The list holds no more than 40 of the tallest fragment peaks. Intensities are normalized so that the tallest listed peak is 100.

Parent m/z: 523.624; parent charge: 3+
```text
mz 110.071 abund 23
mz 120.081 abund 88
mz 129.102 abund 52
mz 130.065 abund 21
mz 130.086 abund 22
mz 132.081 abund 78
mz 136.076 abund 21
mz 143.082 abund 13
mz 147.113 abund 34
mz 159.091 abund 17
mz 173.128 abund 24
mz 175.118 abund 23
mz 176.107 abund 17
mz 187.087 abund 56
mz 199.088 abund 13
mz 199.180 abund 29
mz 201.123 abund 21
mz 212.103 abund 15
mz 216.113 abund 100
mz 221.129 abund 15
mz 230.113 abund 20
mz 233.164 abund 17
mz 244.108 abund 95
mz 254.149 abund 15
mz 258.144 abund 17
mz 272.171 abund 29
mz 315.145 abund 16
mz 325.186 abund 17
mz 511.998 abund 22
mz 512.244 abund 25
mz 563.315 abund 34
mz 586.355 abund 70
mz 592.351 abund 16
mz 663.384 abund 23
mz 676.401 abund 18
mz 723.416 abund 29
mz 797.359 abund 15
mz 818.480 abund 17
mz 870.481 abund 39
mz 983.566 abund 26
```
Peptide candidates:
* GWAASLLFHPTLQK, probability 99%
Elemental formula: C75H113N19O18; Theoretical neutral mass: 1567.8511 Da; Explained intensity: 61%; Cleavages seen: 8 of 13; Observed mass: 1567.850 Da
Peaks accounted for:
ion	m/z
a2	216.11
b2	244.11
immonium F	120.08
y5	586.36
y1-H2O	129.10
y7	870.48
y1	147.11
y6	723.42
y8	983.57
SL-CO internal	173.13
immonium H	110.07
y12^2+	663.38
y1-NH3	130.09
SL internal	201.12
AAS internal	230.11
immonium W	159.09
y2-NH3	258.14
b3	315.15
y10^2+	592.35
AAS-H2O internal	212.10
AA internal	143.08

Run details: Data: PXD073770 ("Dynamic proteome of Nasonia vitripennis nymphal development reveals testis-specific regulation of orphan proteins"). Source organism: Nasonia vitripennis. Digestion: trypsin. Instrument: Q Exactive HF.